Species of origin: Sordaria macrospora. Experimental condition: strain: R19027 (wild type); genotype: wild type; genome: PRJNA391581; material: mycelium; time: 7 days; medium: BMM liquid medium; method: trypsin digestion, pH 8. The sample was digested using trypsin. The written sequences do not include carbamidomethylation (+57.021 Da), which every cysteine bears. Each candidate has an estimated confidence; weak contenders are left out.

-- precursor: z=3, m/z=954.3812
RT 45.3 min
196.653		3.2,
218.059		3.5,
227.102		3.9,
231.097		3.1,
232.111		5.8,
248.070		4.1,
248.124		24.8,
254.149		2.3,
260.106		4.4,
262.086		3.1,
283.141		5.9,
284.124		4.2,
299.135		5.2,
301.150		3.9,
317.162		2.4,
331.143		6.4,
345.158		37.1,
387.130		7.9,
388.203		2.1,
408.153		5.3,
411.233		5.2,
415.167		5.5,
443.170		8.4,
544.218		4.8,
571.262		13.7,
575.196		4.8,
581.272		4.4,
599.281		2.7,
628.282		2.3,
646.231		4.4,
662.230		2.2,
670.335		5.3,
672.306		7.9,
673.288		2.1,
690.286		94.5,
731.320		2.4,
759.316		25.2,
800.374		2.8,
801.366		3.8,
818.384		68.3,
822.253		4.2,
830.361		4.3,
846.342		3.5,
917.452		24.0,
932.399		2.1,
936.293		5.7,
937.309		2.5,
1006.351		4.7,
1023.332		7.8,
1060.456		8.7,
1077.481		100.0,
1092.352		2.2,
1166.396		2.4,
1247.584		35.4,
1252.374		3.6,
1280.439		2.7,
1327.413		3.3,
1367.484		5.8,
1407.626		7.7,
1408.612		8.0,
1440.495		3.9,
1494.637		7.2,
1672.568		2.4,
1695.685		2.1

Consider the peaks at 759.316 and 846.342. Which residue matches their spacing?
Observed difference: 87.026. Matching residue: serine (S). Residue mass: 87.032.

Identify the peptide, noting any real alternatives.
AICPEGMSCCNSSCGICVKPGGACTQ (prob. 99%)

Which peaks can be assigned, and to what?
218.06 internal-CG
227.10 internal-PE
231.10 y_2-17
232.11 internal-CV-28
248.07 internal-SC
248.12 y_2
260.11 internal-CV
262.09 internal-CT
283.14 internal-PGGA
284.12 internal-PEG
317.16 a_3
331.14 internal-CGI
345.16 b_3
387.13 internal-CPE
388.20 internal-CVK
408.15 y_3
415.17 internal-PEGM
443.17 internal-PGGAC
544.22 internal-PGGACT
571.26 b_5
628.28 b_6
662.23 internal-PEGMSC
690.29 y_7
731.32 a_7
759.32 b_7
800.37 y_8-18
801.37 y_8-17
818.38 y_8
846.34 b_8
917.45 y_9
1060.46 y_10-17
1077.48 y_10
1166.40 b_10
1247.58 y_12
1280.44 b_11
1367.48 b_12
1407.63 y_13
1494.64 y_14

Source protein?
Uncharacterized protein (SMACR_01548, A0A8S9A1K7), residues 201 to 226.